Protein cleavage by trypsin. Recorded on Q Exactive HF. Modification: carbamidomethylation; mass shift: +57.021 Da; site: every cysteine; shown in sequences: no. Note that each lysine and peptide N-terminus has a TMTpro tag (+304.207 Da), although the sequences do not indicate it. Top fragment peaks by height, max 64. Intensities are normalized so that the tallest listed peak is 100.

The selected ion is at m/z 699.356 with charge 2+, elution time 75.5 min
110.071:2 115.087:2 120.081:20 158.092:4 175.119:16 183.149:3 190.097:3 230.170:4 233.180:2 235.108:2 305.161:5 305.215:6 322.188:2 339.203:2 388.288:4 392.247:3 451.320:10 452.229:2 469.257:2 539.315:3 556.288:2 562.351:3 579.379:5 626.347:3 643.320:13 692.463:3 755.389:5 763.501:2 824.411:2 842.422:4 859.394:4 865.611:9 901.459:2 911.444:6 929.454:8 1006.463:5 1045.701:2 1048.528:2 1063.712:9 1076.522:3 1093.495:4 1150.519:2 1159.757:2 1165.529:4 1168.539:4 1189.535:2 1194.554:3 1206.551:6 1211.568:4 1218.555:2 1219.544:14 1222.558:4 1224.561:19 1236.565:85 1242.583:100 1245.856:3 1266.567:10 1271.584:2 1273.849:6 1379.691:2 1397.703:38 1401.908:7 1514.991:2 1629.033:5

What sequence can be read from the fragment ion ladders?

Neutral mass 1396.697 Da (precursor m/z 699.356, 2+).

The y-ion series, read from the C-terminus, with a start of 19.018 (water plus a proton):
y1 175.119: +156.101 = R
y2 322.188: +147.069 = F
y3 469.257: +147.069 = F
y4 556.288: +87.031 = S
y5 643.320: +87.032 = S
y7 859.394: +216.074 = perhaps D + T, or E + S (order unknown)
y8 1006.463: +147.069 = F
What remains between the final y ion and the whole peptide (MH+)? 391.24 = S with the terminal +304.21

Starting from a proton (1.007), the b series reads from the N-terminus:
b1 392.247: +391.240 = S with the terminal +304.21
b2 539.315: +147.068 = F
b3 626.347: +87.032 = S
b4 755.389: +129.042 = E
b5 842.422: +87.033 = S
b6 929.454: +87.032 = S
b7 1076.522: +147.068 = F
Taking water and the last b ion from MH+ leaves 303.17 = perhaps F + R (order unknown)

Peptide: SFSESSFFR | calculated mass: 1396.695 Da.

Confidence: 99%
Peak labels: {"120.081": "F immonium", "158.092": "y(1)-NH3+", "175.119": "y(1)+", "305.161": "y(2)-NH3+", "305.215": "intact tag", "322.188": "y(2)+", "392.247": "b(1)+", "452.229": "y(3)-NH3+", "469.257": "y(3)+", "539.315": "b(2)+", "556.288": "y(4)+", "626.347": "b(3)+", "643.320": "y(5)+", "755.389": "b(4)+", "824.411": "b(5)-H2O+", "842.422": "b(5)+", "859.394": "y(7)+", "901.459": "a(6)+", "911.444": "b(6)-H2O+", "929.454": "b(6)+", "1006.463": "y(8)+", "1048.528": "a(7)+", "1076.522": "b(7)+", "1397.703": "precursor+"}